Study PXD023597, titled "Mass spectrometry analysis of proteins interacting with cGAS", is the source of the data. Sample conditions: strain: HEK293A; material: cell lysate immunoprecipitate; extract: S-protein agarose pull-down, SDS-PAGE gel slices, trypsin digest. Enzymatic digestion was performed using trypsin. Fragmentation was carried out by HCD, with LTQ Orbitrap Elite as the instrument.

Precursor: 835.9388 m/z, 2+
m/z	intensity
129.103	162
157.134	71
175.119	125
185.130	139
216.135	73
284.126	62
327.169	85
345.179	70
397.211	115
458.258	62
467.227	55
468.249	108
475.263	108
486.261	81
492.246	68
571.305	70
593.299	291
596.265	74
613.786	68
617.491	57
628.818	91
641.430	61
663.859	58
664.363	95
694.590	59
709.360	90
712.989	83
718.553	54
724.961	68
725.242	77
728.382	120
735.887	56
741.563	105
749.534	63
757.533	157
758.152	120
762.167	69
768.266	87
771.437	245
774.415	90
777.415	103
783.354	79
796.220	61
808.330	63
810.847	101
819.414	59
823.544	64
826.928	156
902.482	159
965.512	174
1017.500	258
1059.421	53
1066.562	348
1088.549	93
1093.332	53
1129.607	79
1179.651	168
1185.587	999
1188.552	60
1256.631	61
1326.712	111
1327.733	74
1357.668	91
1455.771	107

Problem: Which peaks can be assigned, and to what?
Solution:
175.119,y1
467.227,y3
596.265,y4
709.360,y5
965.512,y7
1066.562,y8
1179.651,y9
1326.712,y10
663.859,y10(2+)
1455.771,y11
728.382,y11(2+)
216.135,b2
345.179,b3
492.246,b4
819.414,y6-18
327.169,b3-18
826.928,parent-18(2+)

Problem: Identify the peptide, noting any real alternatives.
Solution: SKEFLTKQIEYER
Match confidence: very high, 99%